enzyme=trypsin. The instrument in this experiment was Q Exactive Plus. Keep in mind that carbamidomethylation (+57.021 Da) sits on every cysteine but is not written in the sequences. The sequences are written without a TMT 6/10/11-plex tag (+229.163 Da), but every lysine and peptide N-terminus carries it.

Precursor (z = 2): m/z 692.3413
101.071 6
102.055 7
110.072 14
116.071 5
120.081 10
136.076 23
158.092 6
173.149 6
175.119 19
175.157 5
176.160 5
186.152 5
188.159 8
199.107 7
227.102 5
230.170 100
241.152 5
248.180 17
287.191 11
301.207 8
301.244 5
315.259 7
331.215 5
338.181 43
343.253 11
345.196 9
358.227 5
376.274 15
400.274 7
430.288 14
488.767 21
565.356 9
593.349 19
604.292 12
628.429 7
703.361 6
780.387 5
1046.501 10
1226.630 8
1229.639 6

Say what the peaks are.
175.119,y1 +R
338.181,y2 +Y
780.387,y6
604.292,b3 +MQD
703.361,b4 +V
1046.501,b7 +VED
158.092,y1-NH3
101.071,imm(Q)
102.055,imm(E)
136.076,imm(Y)
230.170,intact tag

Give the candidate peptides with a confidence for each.
MQDVVEDYR, firm, 98%

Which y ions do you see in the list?
y1, y2 and y6.

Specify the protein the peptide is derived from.
Keratin, type II cytoskeletal 1 (KRT1, F7B7X0), residues 250 to 258.